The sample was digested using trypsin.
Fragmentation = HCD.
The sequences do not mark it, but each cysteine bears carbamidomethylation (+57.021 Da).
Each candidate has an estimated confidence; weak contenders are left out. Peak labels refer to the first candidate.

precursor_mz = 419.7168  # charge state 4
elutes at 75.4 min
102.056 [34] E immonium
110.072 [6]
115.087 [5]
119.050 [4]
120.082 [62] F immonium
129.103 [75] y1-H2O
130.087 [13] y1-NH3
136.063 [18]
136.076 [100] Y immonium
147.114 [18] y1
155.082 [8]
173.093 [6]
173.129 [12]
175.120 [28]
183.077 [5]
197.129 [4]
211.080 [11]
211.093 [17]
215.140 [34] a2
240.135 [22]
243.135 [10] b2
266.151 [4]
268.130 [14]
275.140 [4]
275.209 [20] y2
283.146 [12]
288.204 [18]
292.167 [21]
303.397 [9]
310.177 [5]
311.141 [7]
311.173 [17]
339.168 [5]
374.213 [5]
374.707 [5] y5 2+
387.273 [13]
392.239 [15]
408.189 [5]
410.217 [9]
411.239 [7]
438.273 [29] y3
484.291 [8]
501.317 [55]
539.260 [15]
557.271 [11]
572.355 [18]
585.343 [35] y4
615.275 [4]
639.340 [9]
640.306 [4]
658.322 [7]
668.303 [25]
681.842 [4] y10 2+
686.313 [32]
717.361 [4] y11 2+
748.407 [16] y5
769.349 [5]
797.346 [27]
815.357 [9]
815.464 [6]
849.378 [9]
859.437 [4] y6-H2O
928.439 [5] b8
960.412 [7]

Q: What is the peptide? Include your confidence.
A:
- LEAAREEEYFYKK, 99%

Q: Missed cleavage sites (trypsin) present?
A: The sequence shows 2: after R5 and K12.

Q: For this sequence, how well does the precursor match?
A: The calculated m/z equals 419.7136; accordingly, the error equals +7.6 ppm.